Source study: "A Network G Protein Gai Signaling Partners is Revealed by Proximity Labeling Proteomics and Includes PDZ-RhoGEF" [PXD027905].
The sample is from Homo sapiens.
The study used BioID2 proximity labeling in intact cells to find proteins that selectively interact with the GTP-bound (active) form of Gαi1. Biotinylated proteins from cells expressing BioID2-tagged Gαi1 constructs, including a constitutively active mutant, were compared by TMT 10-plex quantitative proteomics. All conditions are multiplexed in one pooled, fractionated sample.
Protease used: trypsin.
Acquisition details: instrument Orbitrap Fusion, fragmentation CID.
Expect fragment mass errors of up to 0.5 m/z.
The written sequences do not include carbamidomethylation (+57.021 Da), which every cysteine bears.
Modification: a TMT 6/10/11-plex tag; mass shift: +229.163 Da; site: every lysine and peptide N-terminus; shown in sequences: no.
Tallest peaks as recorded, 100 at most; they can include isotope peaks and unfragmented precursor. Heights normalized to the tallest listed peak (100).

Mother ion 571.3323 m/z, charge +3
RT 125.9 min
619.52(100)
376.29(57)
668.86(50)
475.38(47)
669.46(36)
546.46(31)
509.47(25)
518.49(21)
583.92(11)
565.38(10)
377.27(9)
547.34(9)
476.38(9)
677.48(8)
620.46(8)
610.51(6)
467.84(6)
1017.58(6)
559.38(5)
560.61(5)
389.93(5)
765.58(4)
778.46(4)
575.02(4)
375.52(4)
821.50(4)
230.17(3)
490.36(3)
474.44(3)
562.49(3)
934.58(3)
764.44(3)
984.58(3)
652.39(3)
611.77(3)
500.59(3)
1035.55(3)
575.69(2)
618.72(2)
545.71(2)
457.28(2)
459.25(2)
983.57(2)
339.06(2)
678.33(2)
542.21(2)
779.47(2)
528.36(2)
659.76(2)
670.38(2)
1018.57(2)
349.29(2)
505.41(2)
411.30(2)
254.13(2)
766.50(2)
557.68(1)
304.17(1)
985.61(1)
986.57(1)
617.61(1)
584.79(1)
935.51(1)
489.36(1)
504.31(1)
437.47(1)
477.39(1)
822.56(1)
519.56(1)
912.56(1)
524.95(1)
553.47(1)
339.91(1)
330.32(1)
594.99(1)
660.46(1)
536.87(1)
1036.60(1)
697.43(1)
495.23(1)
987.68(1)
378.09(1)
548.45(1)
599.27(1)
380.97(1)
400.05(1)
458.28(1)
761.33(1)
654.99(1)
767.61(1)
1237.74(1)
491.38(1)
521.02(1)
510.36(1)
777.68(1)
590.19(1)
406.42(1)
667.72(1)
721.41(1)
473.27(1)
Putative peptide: TGATGFGLTMAVK [very high, 99%]
Chemical formula: C71[13C]8H132N16[15N]2O21S | Theoretical neutral mass: 1710.9744 Da | Mass error: +0.4 ppm | Cleavages seen: 8 of 12 | From protein: Isoform 3 of Zinc finger CCCH-type antiviral protein 1 (ZC3HAV1, Q7Z2W4-3) | Protein's organism: Homo sapiens | Measured neutral mass: 1710.975 Da | Residues the ladder does not order: T1-A3, T4-F6
What each peak is:
y1 376.29
y2 475.38
y3 546.46
y4 677.48
y5 778.46
y5++ 389.93
b3 459.25
b6 764.44
b7 821.50
b8 934.58
b8++ 467.84
b9 1035.55
b9++ 518.49
b10++ 583.92
b11++ 619.52
b12++ 668.86
y2-H2O 457.28
b9-H2O 1017.58
b9-H2O++ 509.47
b10-H2O++ 575.02
b11-H2O++ 610.51
p-H2O+++ 565.38
y1 iso1 377.27
y2-H2O iso1 458.28
y2 iso1 476.38
y3 iso1 547.34
y4 iso1 678.33
y5 iso1 779.47
b7 iso1 822.56
b8 iso1 935.51
b9-H2O iso1 1018.57
b9 iso1 1036.60